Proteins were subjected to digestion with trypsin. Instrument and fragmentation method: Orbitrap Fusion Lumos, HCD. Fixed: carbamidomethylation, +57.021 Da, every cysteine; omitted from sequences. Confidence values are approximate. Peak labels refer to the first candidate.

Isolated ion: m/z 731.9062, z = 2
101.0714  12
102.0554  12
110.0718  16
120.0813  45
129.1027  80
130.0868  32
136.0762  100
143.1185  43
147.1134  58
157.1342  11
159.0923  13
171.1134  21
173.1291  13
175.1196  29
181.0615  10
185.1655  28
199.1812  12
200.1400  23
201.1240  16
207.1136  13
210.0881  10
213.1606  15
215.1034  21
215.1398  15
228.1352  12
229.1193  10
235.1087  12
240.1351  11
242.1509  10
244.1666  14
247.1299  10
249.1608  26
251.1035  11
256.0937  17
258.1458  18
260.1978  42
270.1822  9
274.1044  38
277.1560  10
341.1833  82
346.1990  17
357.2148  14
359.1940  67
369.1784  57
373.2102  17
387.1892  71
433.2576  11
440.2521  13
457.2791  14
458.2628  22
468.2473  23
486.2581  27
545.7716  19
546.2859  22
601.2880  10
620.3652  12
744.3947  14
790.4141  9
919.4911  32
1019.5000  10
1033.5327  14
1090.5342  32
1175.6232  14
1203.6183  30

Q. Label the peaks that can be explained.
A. 147.11 -> y1, 260.20 -> y2, 277.16 -> b2, 433.26 -> b3, 1019.50 -> b8, 1090.53 -> b9, 545.77 -> b9++, 1203.62 -> b10, 129.10 -> y1-H2O, 130.09 -> y1-NH3, 249.16 -> a2, 1175.62 -> a10, 102.06 -> immonium E, 136.08 -> immonium Y, 159.09 -> immonium W

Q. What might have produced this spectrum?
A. LYRPWSSEAILK, 99%

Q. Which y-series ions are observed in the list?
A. y1 and y2.

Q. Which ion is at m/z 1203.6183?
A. The peak at m/z 1203.6183 is the ion b10, which here means the first 10 residues (LYRPWSSEAI), charge 1+.

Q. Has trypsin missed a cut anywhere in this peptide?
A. There are none.